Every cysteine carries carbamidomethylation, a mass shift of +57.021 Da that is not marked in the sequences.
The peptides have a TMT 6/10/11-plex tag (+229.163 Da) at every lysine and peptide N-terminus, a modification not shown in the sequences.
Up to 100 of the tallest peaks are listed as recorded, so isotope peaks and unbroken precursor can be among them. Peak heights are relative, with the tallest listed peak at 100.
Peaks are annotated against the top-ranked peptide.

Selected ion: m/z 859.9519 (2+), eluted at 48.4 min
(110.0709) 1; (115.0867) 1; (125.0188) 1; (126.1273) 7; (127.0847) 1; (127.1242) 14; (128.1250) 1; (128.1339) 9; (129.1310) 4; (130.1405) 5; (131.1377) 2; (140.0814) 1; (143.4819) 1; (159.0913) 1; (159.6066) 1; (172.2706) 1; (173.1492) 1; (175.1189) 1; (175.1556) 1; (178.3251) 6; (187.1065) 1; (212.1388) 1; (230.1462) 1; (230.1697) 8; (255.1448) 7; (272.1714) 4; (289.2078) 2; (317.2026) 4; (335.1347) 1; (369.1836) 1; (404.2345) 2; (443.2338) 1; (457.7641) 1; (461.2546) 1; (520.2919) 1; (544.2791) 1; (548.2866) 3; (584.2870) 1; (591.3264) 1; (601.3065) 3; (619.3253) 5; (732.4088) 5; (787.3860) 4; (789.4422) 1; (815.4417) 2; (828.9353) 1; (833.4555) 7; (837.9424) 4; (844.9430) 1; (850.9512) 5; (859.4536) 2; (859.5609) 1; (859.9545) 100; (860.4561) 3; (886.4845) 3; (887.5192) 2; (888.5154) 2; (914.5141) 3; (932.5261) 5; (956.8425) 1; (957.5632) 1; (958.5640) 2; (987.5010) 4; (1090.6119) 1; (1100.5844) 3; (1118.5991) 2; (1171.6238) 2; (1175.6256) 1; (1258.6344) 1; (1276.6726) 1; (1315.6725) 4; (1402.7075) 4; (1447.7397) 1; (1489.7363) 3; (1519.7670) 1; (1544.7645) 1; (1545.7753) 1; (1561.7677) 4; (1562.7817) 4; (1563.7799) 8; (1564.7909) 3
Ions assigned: 126.1273 [tag reporter], 127.1242 [tag reporter], 128.1250 [tag reporter], 128.1339 [tag reporter], 129.1310 [tag reporter], 130.1405 [tag reporter], 131.1377 [tag reporter], 159.0913 [W immonium], 175.1189 [y1], 230.1697 [whole tag], 255.1448 [y2-NH3], 272.1714 [y2], 289.2078 [a1], 317.2026 [b1], 369.1836 [y3-NH3], 404.2345 [b2], 443.2338 [y4], 461.2546 [b3], 520.2919 [a4], 544.2791 [y5], 548.2866 [b4], 591.3264 [a5], 601.3065 [y6], 619.3253 [b5], 732.4088 [b6], 787.3860 [y7], 815.4417 [b7-H2O], 833.4555 [b7], 850.9512 [parent-H2O++], 859.9545 [parent++], 860.4561 [parent++ isotope], 914.5141 [b8-H2O], 932.5261 [b8], 987.5010 [y9], 1090.6119 [a9], 1100.5844 [y10], 1118.5991 [b9], 1171.6238 [y11], 1175.6256 [b10], 1276.6726 [b11], 1315.6725 [y13], 1402.7075 [y14], 1447.7397 [b13]
Suggested sequence: SSGSALTVWGTGNPR, probability 99%
Modifications: only the fixed ones
Precursor error: -3.4 ppm
Share of listed intensity explained: 80%
Protein match: GDP-L-fucose synthase (GFUS, Q13630)
Residues: 200-214
Taxon: Homo sapiens

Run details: The analysed material came from Homo sapiens. Sample details: material: cultured cells. The digesting enzyme was trypsin. The instrument in this experiment was Orbitrap Fusion Lumos; ions were fragmented by HCD.